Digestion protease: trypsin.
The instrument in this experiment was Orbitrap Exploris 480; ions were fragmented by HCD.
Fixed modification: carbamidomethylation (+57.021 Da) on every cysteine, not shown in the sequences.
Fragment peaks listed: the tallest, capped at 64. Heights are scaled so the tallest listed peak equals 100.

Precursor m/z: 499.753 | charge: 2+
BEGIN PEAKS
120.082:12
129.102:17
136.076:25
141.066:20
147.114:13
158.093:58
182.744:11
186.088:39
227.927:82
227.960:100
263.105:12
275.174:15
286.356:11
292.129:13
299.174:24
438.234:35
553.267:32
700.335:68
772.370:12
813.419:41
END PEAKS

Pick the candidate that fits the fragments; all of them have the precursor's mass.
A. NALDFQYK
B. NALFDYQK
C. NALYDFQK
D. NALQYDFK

Selected: B, NALFDYQK.

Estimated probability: 99%
Assignments: 147.114 y1; 275.174 y2; 438.234 y3; 553.267 y4; 700.335 y5; 813.419 y6; 186.088 b2; 299.174 b3; 129.102 y1-H2O; 158.093 a2; 263.105 int FD; 292.129 int YQ; 120.082 F immonium; 136.076 Y immonium